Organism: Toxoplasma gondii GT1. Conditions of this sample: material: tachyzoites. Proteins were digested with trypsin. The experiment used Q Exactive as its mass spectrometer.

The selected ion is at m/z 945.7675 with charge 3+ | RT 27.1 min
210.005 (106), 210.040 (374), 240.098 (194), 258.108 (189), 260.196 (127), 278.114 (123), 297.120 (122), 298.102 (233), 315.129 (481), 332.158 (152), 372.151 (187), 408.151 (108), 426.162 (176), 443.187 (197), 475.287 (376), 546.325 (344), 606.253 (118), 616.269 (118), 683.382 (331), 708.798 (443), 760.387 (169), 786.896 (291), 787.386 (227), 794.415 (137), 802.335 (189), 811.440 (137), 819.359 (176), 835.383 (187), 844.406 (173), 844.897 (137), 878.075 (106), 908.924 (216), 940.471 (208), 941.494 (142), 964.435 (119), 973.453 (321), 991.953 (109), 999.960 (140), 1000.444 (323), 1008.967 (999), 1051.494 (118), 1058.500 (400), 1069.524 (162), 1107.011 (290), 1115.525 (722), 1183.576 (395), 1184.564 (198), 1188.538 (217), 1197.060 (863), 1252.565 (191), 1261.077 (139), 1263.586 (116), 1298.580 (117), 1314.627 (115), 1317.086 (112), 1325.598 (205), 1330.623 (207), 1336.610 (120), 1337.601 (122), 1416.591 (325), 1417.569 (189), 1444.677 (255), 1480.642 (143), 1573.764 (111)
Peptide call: ANEQYNVAEEDKNFNEEQHASQLK
Match probability: 0.99
Modifications: none; Monoisotopic mass: 2834.2743 Da; Error: +2.2 ppm; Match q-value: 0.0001; Protein: Toxofilin (TGGT1_214080, A0A125YQJ5); Location: 214-237; Species: Toxoplasma gondii; Precursor neutral mass: 2834.281 Da; Stretches of unproven order: A1-N2, S21-Q22, L23-K24
Marked peaks:
internal EQ-H2O 240.098
internal EQ 258.108
y2 260.196
internal YN 278.114
b3-H2O 297.120
b3-NH3 298.102
b3 315.129
internal NEQ 372.151
b4-NH3 426.162
b4 443.187
y4 475.287
y5 546.325
b5 606.253
y6 683.382
y13^2 786.896
y7-NH3 794.415
b7-NH3 802.335
y7 811.440
b7 819.359
y14^2 844.406
y15^2 908.924
y8 940.471
y16-H2O^2 964.435
y16^2 973.453
y17-H2O^2 999.960
y17-NH3^2 1000.444
y17^2 1008.967
y18^2 1058.500
y9 1069.524
y19-NH3^2 1107.011
y19^2 1115.525
y10 1183.576
y20-NH3^2 1188.538
y20^2 1197.060
y21-NH3^2 1252.565
y21^2 1261.077
y22-NH3^2 1317.086
y22^2 1325.598
y11 1330.623
y12 1444.677